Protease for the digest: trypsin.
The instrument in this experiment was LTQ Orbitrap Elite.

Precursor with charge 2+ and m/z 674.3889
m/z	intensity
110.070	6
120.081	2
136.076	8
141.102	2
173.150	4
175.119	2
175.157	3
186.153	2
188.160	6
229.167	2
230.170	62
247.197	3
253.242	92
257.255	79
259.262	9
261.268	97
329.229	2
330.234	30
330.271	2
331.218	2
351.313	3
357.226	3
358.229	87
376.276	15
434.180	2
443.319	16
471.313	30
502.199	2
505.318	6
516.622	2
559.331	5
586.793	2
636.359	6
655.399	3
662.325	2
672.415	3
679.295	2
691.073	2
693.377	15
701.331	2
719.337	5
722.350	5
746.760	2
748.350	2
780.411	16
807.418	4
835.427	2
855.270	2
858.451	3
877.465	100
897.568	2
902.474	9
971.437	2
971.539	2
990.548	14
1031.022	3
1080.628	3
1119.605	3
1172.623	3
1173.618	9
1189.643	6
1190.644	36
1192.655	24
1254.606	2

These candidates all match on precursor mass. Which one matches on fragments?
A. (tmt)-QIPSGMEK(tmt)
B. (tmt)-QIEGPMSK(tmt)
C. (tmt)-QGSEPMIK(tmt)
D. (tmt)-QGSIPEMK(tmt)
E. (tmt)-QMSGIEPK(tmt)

A
The matched b and y ions number 10 for A, 5 for B, 3 for C, 4 for D and 3 for E.

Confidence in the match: 99%
Annotation: 376.28 is y1 +K(tmt), 505.32 is y2 +E, 636.36 is y3 +M, 693.38 is y4 +G, 780.41 is y5 +S, 877.47 is y6 +P, 990.55 is y7 +I, 358.23 is b1 +(tmt)-Q, 471.31 is b2 +I, 655.40 is b4 +PS, 330.23 is a1, 443.32 is a2, 502.20 is internal-PSGME, 230.17 is cleaved tag